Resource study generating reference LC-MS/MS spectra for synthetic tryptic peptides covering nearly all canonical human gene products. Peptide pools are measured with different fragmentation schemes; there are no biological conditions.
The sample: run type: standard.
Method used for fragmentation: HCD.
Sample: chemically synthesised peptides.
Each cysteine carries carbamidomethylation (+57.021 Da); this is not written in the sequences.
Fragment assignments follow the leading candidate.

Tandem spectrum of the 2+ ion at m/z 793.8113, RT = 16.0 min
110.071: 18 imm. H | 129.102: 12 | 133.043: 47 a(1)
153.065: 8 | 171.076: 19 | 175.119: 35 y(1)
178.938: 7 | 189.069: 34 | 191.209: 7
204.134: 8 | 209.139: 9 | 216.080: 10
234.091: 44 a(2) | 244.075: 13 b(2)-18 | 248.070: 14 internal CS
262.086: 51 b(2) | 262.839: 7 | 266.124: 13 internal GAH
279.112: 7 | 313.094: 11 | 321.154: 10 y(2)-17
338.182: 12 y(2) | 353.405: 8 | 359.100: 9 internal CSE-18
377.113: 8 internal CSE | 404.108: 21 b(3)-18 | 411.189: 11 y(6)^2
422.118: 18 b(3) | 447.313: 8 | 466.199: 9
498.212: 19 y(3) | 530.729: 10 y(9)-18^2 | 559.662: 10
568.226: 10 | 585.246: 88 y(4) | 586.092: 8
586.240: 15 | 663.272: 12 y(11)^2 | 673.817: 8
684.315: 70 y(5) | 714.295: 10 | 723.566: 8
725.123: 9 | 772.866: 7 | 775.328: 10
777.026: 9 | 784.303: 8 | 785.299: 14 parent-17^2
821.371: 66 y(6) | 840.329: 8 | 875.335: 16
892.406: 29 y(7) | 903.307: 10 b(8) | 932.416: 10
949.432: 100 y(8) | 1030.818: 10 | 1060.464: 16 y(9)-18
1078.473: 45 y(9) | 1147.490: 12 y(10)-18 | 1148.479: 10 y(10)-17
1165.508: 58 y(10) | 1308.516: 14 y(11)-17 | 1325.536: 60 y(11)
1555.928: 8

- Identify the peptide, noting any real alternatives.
  CTCSEGAHVSCYR, very high

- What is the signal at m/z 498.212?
  The peak at m/z 498.212 belongs to y(3), i.e. the last 3 residues (CYR), charge 1+.